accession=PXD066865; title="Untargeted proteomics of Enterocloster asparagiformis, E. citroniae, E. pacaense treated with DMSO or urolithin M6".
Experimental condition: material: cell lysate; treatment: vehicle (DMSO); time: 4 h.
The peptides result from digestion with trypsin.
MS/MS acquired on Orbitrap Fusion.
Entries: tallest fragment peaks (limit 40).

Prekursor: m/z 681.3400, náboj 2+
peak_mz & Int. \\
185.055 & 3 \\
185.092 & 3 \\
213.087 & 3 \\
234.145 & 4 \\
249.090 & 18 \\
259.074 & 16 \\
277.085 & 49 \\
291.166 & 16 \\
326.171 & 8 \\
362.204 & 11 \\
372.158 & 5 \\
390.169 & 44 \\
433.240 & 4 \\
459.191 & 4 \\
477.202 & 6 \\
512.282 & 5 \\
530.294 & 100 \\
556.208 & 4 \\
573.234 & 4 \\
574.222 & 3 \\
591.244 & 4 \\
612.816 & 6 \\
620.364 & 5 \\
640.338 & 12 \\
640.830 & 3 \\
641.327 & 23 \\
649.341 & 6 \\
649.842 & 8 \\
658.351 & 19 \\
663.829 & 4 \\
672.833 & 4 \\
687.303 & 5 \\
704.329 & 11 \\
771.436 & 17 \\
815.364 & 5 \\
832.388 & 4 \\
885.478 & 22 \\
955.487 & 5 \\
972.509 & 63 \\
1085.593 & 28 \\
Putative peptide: M(+15.99)ELSNLQPAAGSK (near certain)
Modifications: oxidation on M1; Calculated mass: 1360.6657 Da; Precursor error: -0.2 ppm; Neutral mass: 1360.665 Da
Peak identities:
* 213.087 = b(2)-CH4SO+
* 234.145 = y(2)+
* 249.090 = a(2)+
* 259.074 = b(2)-H2O+
* 277.085 = b(2)+
* 291.166 = y(3)+
* 326.171 = b(3)-CH4SO+
* 362.204 = y(4)+
* 372.158 = b(3)-H2O+
* 390.169 = b(3)+
* 433.240 = y(5)+
* 459.191 = b(4)-H2O+
* 477.202 = b(4)+
* 512.282 = y(6)-H2O+
* 530.294 = y(6)+
* 573.234 = b(5)-H2O+
* 574.222 = b(5)-NH3+
* 591.244 = b(5)+
* 640.338 = y(7)-H2O+
* 641.327 = y(7)-NH3+
* 649.341 = parent-CH4SO++
* 649.842 = parent-CH4SO++ isotope
* 658.351 = y(7)+
* 687.303 = b(6)-NH3+
* 704.329 = b(6)+
* 771.436 = y(8)+
* 815.364 = b(7)-NH3+
* 832.388 = b(7)+
* 885.478 = y(9)+
* 955.487 = y(10)-NH3+
* 972.509 = y(10)+
* 1085.593 = y(11)+